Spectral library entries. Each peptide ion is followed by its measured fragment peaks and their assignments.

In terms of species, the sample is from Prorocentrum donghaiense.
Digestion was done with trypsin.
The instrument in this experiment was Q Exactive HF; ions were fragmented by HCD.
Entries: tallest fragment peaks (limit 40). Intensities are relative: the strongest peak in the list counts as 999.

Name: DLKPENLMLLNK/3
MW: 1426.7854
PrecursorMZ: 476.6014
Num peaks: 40
104.053 485 Imm-M
120.081 679
129.102 999 y1-H2O
130.086 156 y1-NH3
136.076 68
147.112 392 y1
157.133 305
175.119 289
185.128 72
185.164 610
187.108 147
199.180 214
201.123 582 a2
213.159 90
217.137 282
226.118 204
227.175 242
228.133 81
229.117 71 b2
234.144 73
235.107 534
244.128 226 y2-NH3
245.132 230
261.155 597 y2
303.213 80
315.202 155
339.201 64 b3-H2O
341.145 152 int(PEN)
374.239 335 y3
391.105 143
450.280 217
487.322 398 y4
565.304 220
614.352 89
618.363 236 y5
693.368 141
697.349 231 b6
810.432 85 b7
824.416 79
952.408 147
Confidence in the match: 99%

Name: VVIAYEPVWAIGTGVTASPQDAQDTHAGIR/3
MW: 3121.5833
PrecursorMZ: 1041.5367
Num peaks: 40
136.075 306 Imm-Y
159.091 178 Imm-W
169.134 132 int(PV-CO)
171.149 605 a2
175.119 193 y1
185.128 123 int(IA)
197.128 147 int(PV)
199.144 999 b2
235.107 168 int(AY)
267.206 91
284.197 190 int(VIA)
293.113 162 int(YE)
312.227 515 b3
334.175 113
345.224 142 y3
348.191 148 int(IAY)
364.148 133 int(AYE)
383.208 197 int(PVW)
383.266 331 b4
416.262 144 y4
433.245 129
447.260 112 int(VIAY)
454.244 496 int(PVWA)
463.217 180
477.233 107 int(IAYE)
553.321 117 y5
562.286 132
567.329 165 int(PVWAI)
576.302 104
654.367 193 y6
769.398 87 y7
968.493 185 y9
1224.621 101 y24++
1308.626 508 y12
1395.658 239 y13
1466.695 112 y14
1567.744 208 y15
1723.839 88 y17
1881.924 142
1882.901 149
Confidence in the match: 99%

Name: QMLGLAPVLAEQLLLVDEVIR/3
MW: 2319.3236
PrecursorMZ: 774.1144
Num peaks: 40
101.071 334 a1
102.055 179 Imm-E
167.081 73
169.133 94 int(PV-CO)
175.119 540 y1
185.128 91 int(LA)
197.128 233 int(PV)
199.181 73
201.086 392 int(AE)
232.111 166 a2
240.098 263 int(EQ-H2O)
242.149 90 int(QL)
258.107 235 int(EQ)
260.105 200 b2
288.201 221 y2
304.360 76
304.395 90
310.212 194 int(PVL)
329.145 159 int(AEQ)
344.143 85 int(VDE)
356.161 78 b3-NH3
381.250 97 int(LAPV)
387.268 164 y3
413.183 314 b4-NH3
442.228 153 int(LAEQ)
510.290 178 int(PVLAE)
516.314 512 y4
526.269 250 b5-NH3
596.319 92 b6-H2O
597.311 246 b6-NH3
614.330 429 b6
631.340 691 y5
638.346 203 int(PVLAEQ)
730.408 933 y6
810.452 414 b8
843.490 999 y7
923.532 210 b9
956.573 944 y8
1069.662 431 y9
1197.713 90 y10
Confidence in the match: 99%